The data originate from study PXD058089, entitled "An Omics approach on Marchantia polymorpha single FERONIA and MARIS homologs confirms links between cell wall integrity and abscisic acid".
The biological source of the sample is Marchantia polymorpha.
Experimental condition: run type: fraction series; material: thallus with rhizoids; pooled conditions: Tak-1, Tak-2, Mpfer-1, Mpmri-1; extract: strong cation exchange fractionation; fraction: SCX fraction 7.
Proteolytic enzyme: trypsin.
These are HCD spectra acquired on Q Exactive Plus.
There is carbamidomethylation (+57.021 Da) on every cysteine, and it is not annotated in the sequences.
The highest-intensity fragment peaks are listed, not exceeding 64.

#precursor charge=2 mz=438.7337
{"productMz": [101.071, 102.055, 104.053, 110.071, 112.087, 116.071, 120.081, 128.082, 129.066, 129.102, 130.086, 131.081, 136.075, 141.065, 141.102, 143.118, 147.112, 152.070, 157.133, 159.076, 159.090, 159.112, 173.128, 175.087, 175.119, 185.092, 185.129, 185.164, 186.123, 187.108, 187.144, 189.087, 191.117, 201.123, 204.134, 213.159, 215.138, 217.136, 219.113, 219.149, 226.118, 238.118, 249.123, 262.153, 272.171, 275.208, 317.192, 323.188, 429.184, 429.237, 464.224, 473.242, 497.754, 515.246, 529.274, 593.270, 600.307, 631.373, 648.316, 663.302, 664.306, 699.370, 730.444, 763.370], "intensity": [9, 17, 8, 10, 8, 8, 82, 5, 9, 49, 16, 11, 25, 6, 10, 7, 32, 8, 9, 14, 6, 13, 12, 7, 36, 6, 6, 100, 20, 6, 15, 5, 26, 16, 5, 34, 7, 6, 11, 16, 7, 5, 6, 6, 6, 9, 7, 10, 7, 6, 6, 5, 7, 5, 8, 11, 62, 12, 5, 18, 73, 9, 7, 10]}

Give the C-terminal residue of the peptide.
Arginine, symbol R.

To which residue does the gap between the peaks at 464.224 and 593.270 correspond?
The two peaks differ by 129.046; this matches glutamate (E), residue mass 129.043.

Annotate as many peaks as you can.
{"102.055": "Imm-E", "104.053": "Imm-M", "112.087": "Imm-R-NH3", "175.119": "y1", "185.164": "a2", "213.159": "b2", "317.192": "y3", "464.224": "y4", "529.274": "y5-CH4SO", "593.270": "y5", "600.307": "y6-CH4SO", "664.306": "y6", "763.370": "y7"}

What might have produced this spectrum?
{"LVAEM(ox)AAR": "99%"}

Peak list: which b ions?
b2.

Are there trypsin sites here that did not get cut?
None present.